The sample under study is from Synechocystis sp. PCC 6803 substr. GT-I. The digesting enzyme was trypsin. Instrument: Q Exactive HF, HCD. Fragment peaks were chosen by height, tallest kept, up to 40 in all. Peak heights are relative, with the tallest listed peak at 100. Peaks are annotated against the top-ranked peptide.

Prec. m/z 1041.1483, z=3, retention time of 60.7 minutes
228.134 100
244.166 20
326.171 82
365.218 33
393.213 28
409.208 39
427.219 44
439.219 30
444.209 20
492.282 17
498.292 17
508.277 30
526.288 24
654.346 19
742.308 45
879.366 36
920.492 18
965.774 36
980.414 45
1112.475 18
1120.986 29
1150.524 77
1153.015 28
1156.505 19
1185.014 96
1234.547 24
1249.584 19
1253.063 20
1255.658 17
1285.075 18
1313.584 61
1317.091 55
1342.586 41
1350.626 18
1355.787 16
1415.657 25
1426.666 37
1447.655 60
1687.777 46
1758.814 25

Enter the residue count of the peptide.
29 residues in total.

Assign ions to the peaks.
mz,ion
228.134,b2
1185.014,y22++
326.171,int(PID)
1150.524,y10
1313.584,y11
1447.655,y27++
1687.777,y15
742.308,y6
980.414,y8
427.219,int(PIDT)
1342.586,y25++
1426.666,y12
879.366,y7
439.219,y3
1120.986,y20++
1153.015,y22-CH4SO++
1415.657,y27-CH4SO++
1758.814,y16
526.288,int(PIDTV)
1234.547,y23++
654.346,b6
1156.505,y21++
1112.475,y20-NH3++
1285.075,y24++
920.492,b10-H2O

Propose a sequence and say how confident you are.
VQPIDTVGAGDM(ox)YAGGFLYGLTHGMDYEK (very strong, 99%)

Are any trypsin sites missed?
The peptide contains none.

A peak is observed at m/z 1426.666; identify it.
At m/z 1426.666 the ion is y12, which denotes the last 12 residues (LYGLTHGMDYEK), charge 1+.

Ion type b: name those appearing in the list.
b2 and b6.